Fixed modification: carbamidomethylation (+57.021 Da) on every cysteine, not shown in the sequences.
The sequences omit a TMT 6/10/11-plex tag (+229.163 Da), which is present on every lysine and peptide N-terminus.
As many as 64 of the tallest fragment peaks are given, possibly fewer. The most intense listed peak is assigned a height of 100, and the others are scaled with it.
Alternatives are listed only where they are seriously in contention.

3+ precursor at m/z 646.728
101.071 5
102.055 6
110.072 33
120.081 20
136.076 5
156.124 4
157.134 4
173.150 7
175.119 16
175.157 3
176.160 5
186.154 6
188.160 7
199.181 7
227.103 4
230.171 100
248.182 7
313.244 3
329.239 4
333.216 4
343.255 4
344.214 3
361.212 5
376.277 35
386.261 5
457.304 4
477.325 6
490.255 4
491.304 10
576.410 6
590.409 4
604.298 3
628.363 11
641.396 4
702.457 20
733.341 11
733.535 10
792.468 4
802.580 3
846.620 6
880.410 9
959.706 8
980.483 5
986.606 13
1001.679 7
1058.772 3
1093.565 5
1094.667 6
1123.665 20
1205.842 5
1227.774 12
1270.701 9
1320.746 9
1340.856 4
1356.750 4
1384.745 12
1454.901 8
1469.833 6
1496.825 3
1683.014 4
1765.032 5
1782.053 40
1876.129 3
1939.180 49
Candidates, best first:
1) MENEFVLIKK | 0.99
Elemental formula: C81[13C]12H155N16[15N]3O22S
Calculated monoisotopic mass: 1937.1628 Da
Share of listed intensity explained: 35%
Cleavages seen: 9 of 9
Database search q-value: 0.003
Protein match: Keratin, type II cytoskeletal 8 (KRT8, P05787)
Taxon: Homo sapiens
Observed mass: 1937.162 Da
Peptide ends: one end was not made by the enzyme
Order not fixed by the main ion series: none
Peak identities:
  230.17 cleaved tag
  376.28 y1
  120.08 imm F
  733.34 b4
  733.54 y2
  880.41 b5
  959.71 y4
  846.62 y3
  102.06 imm E
  361.21 b1
  1205.84 y6
  333.22 a1
  490.26 b2
  604.30 b3
  1058.77 y5

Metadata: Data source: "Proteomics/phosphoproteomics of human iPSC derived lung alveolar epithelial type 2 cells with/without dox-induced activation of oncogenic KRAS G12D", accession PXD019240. The sample material stems from Homo sapiens. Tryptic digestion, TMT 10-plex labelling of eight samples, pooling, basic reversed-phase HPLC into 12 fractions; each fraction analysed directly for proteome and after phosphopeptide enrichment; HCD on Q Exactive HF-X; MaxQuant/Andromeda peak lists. Protein cleavage by trypsin. Instrument of acquisition: Q Exactive HF-X. Where isotope peaks gave a fragment's charge, it was converted to its singly charged m/z.